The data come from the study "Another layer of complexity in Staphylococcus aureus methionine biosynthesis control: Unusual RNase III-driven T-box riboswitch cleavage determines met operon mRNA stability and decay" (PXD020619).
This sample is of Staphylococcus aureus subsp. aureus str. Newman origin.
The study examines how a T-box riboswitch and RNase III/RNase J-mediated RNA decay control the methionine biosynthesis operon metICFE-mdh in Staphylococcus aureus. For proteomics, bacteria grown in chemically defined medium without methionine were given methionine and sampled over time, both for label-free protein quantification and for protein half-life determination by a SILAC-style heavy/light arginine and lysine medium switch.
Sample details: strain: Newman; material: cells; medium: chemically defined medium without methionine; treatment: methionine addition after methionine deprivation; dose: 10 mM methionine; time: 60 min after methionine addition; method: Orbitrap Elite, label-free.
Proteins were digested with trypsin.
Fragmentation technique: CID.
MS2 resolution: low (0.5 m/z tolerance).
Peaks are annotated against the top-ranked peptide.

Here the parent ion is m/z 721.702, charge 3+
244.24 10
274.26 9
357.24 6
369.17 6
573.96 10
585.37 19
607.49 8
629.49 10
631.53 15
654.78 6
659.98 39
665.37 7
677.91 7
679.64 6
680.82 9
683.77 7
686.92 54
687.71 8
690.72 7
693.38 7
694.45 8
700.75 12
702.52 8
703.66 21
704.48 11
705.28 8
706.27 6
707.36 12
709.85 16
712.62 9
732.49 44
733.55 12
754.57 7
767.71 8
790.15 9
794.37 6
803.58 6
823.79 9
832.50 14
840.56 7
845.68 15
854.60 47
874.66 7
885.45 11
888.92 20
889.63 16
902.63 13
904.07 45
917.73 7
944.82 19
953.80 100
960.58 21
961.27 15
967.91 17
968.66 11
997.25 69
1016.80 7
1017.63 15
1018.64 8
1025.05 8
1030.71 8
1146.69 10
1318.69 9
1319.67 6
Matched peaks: y2 = 244.24; y3 = 357.24; b3-18 = 369.17; b9^2+ or y10^2+ = 573.96; y5 = 585.37; b5 = 629.49; b10^2+ = 631.53; b11^2+ = 659.98; y17^3+ = 665.37; b12-18^2+ = 707.36; y6 = 732.49; y6 13C = 733.55; b13^2+ = 790.15; y14^2+ = 832.50; y7 = 845.68; b14^2+ = 854.60; y15^2+ = 888.92; y8 = 902.63; b15^2+ = 904.07; y16^2+ = 953.80; b16^2+ = 960.58; y17^2+ = 997.25; y9 or b8 = 1017.63; y10 or b9 = 1146.69; b11 = 1318.69; b11 13C = 1319.67
Top hit: [Carbamidomethyl]-ISEIEKMEEDGLFEVLPK 65%
Measured neutral mass: 2162.084 Da